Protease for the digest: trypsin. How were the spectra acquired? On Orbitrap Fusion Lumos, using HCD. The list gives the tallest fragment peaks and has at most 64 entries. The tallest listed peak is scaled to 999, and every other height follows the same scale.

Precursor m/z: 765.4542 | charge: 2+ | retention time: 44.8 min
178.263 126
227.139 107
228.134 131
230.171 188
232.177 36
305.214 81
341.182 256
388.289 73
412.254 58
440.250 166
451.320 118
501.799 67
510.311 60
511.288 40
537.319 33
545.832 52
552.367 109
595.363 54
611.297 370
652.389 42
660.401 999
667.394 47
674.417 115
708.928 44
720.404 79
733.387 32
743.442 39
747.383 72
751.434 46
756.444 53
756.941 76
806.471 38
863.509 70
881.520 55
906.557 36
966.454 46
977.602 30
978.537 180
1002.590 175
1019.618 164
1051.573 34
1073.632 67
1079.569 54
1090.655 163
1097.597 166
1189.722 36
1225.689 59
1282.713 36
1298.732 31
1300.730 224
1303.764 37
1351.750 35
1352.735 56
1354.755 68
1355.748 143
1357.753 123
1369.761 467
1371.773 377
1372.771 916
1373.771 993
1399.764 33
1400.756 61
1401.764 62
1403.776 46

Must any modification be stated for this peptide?
Yes, the peptide bears acetylation on the N-terminus and a TMTpro tag on K11.

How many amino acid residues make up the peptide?
Peptide length = 11 residues.

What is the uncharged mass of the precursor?
Neutral mass = 2 × (m/z − 1.00728) = 1528.894 Da.

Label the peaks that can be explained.
b2 at 227.139 | whole tag at 305.214 | b3 at 341.182 | a4 at 412.254 | b4 at 440.250 | y1 at 451.320 | y6-NH3++ at 501.799 | y6++ at 510.311 | b5 at 511.288 | y7-NH3++ at 537.319 | y7++ at 545.832 | y2 at 552.367 | y8++ at 595.363 | y9++ at 652.389 | y3 at 667.394 | y10++ at 708.928 | prec-H2O++ at 756.444 | prec-NH3++ at 756.941 | y4-NH3 at 806.471 | b8 at 863.509 | b9 at 978.537 | y6-NH3 at 1002.590 | y6 at 1019.618 | y7-NH3 at 1073.632 | y7 at 1090.655 | y8 at 1189.722 | y9 at 1303.764

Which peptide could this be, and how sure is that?
[Acetyl]-ALNVAPVRDTK[TMTpro] 99%